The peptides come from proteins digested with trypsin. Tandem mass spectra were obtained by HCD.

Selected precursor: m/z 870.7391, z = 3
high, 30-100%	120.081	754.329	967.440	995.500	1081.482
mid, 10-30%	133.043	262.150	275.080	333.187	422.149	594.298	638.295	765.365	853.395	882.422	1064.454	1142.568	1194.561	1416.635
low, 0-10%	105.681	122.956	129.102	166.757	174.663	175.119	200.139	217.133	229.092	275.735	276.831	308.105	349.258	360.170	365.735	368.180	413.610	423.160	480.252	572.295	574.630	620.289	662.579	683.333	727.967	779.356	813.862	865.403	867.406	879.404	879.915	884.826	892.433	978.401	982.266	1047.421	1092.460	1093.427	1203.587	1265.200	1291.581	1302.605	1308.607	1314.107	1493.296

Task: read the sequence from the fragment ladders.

The precursor's neutral mass is 2609.195 Da, given m/z 870.7391 and charge 3+.

With water plus a proton (19.018) as the starting point, the y ladder from the C-terminus reads:
y1 175.119: +156.101 = R
y2 262.150: +87.031 = S
y3 333.187: +71.037 = A
y4 480.252: +147.065 = F
y5 594.298: +114.046 = N
y6 754.329: +160.031 = C(+57.02)
y7 853.395: +99.066 = V
y8 967.440: +114.045 = N
y9 1081.482: +114.042 = N
y10 1194.561: +113.079 = L/I
y11 1308.607: +114.046 = N
Step from the final y ion to the whole peptide (MH+): 1301.60 = a stretch of undetermined residues

b ladder (N-terminus first), start = proton (1.007):
b? 638.295: +637.288 = a stretch of undetermined residues
b? 882.422: +244.127 = a gap that could be F + P, or L/I + M
b? 995.500: +113.078 = L/I
b? 1142.568: +147.068 = F
b? 1302.605: +160.037 = C(+57.02)
b? 1416.635: +114.030 = N

Putting the steps together: {637.288}{244.127}LFC(cam)NLNNVC(cam)NFASR. This is not a full sequence. L stands for leucine or isoleucine, which have the same mass.

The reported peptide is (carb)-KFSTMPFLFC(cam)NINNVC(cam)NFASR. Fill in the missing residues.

- (carb)-KFSTM: calculated 637.289, observed 637.288
- PF: calculated 244.121, observed 244.127
Peptide mass: 2609.198 Da (calculated).

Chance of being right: 0.99
Peak assignments:
- 120.081: imm. F
- 133.043: imm. C(cam)
- 175.119: y1+
- 229.092: int NN
- 262.150: y2+
- 275.080: int C(cam)N
- 308.105: int FC(cam)
- 333.187: y3+
- 368.180: b6++
- 422.149: int FC(cam)N
- 480.252: y4+
- 594.298: y5+
- 620.289: b5-H2O+
- 638.295: b5+
- 754.329: y6+
- 765.365: b12++
- 779.356: int PFLFC(cam)N
- 853.395: y7+
- 879.404: b14++
- 882.422: b7+
- 967.440: y8+
- 995.500: b8+
- 1064.454: y9-NH3+
- 1081.482: y9+
- 1142.568: b9+
- 1194.561: y10+
- 1291.581: y11-NH3+
- 1302.605: b10+
- 1308.607: y11+
- 1416.635: b11+